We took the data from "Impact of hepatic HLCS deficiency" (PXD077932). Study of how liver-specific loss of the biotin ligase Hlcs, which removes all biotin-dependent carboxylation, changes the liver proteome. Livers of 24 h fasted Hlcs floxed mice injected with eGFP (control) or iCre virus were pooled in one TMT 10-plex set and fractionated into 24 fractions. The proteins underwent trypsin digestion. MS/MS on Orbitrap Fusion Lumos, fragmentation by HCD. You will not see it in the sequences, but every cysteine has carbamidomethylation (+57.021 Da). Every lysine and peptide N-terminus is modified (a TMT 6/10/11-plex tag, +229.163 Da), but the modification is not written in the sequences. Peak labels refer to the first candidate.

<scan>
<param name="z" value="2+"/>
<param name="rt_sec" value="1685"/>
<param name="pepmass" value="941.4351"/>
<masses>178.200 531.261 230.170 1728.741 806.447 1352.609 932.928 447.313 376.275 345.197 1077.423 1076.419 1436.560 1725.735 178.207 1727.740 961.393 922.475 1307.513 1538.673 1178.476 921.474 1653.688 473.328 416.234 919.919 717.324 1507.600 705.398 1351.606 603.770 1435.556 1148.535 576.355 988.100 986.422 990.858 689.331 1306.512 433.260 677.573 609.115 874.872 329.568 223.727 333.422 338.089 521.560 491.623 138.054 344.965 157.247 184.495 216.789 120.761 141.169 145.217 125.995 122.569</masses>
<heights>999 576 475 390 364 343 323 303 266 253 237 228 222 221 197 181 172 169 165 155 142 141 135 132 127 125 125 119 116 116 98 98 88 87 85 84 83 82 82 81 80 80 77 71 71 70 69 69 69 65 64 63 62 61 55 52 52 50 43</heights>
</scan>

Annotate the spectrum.
376.28 y1+ +K; 447.31 y2+ +A; 576.36 y3+ +E; 705.40 y4+ +E; 806.45 y5+ +T; 921.47 y6+ +D; 1351.61 y10+; 345.20 b1+ +D; 416.23 b2+ +A; 531.26 b3+ +D; 717.32 b5+ +GE; 961.39 b7+ +ED; 1076.42 b8+ +D; 1306.51 b10+ +TE; 1435.56 b11+ +E; 689.33 a5+; 932.93 precursor-NH3++; 230.17 whole tag; 1077.42 b8+ isotope

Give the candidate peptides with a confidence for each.
DADGEEDDTEEAK
Certainty: almost certain, 99%
Lower-ranked matches: none found

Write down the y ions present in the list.
y1, y2, y3, y4, y5, y6 and y10.